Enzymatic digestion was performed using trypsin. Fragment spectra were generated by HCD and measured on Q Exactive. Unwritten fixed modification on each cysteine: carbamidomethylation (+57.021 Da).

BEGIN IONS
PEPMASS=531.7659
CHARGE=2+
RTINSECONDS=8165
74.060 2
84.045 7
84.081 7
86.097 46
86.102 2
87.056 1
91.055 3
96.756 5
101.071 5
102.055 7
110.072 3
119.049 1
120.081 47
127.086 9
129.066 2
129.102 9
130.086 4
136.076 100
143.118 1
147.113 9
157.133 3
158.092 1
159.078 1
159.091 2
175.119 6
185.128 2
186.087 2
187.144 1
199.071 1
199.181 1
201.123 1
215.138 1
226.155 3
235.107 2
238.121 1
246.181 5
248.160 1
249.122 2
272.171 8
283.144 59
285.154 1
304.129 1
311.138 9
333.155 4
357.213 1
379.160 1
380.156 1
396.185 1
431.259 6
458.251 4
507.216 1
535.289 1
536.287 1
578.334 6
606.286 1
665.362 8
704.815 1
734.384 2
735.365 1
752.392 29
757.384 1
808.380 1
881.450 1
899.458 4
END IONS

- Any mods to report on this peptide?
  No, none to report.

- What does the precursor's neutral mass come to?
  Multiplying (m/z − 1.00728) by 2 gives a neutral mass of 1061.517 Da.

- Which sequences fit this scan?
  YFSSFGQVK, 99%

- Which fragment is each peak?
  [(147.113, "y_1"), (246.181, "y_2"), (431.259, "y_4"), (578.334, "y_5"), (665.362, "y_6"), (752.392, "y_7"), (899.458, "y_8"), (311.138, "b_2"), (129.102, "y_1-H2O"), (130.086, "y_1-NH3"), (357.213, "y_3-NH3"), (734.384, "y_7-H2O"), (735.365, "y_7-NH3"), (881.450, "y_8-H2O"), (380.156, "b_3-H2O"), (283.144, "a_2"), (158.092, "int. GQ-CO"), (186.087, "int. GQ"), (235.107, "int. FS"), (285.154, "int. GQV"), (333.155, "int. FGQ"), (379.160, "int. SSFG"), (84.045, "immonium Q-NH3"), (84.081, "immonium K-NH3"), (101.071, "immonium Q"), (120.081, "immonium F"), (136.076, "immonium Y")]

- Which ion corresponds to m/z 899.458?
  The ion observed at m/z 899.458 is y_8. It represents the last 8 residues (FSSFGQVK), charge 1+.

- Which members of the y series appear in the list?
  y1, y2, y4, y5, y6, y7 and y8.

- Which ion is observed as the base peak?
  The m/z 136.076 peak is immonium Y, meaning the immonium ion of tyrosine.

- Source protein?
  RRM domain-containing protein (TRIADDRAFT_54175, B3RRB5, Trichoplax adhaerens), residues 120 to 128.